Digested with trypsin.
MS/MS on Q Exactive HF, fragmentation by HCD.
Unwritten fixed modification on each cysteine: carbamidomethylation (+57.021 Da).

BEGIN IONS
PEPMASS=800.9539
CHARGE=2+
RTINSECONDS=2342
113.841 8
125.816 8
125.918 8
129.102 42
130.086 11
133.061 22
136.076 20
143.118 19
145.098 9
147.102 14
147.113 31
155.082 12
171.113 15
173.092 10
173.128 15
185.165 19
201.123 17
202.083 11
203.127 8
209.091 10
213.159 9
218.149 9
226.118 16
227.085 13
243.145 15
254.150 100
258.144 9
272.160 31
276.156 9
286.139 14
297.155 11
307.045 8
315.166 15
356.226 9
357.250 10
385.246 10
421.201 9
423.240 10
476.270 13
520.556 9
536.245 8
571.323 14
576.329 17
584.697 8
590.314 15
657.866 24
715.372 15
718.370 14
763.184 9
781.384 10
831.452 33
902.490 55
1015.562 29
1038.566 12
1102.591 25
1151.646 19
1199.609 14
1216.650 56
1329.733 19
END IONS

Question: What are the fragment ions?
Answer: 147.11 = y1 +K, 276.16 = y2 +E, 476.27 = y4 +SI, 590.31 = y5 +N, 718.37 = y6 +Q, 831.45 = y7 +L, 902.49 = y8 +A, 1015.56 = y9 +L, 1102.59 = y10 +S, 1216.65 = y11 +N, 1329.73 = y12 +I, 173.09 = b2 +AT, 272.16 = b3 +V, 385.25 = b4 +I, 129.10 = y1-H2O, 130.09 = y1-NH3, 258.14 = y2-H2O, 1199.61 = y11-NH3, 155.08 = b2-H2O, 254.15 = b3-H2O, 145.10 = a2, 357.25 = a4, 173.13 = int. TV-CO, 185.17 = int. VI-CO, 201.12 = int. TV, 202.08 = int. NS, 213.16 = int. VI, 297.16 = int. INS-H2O, 315.17 = int. INS

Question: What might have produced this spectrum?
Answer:
1. ATVINSLALQNSIEK [90%]

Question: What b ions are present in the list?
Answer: b2, b3 and b4.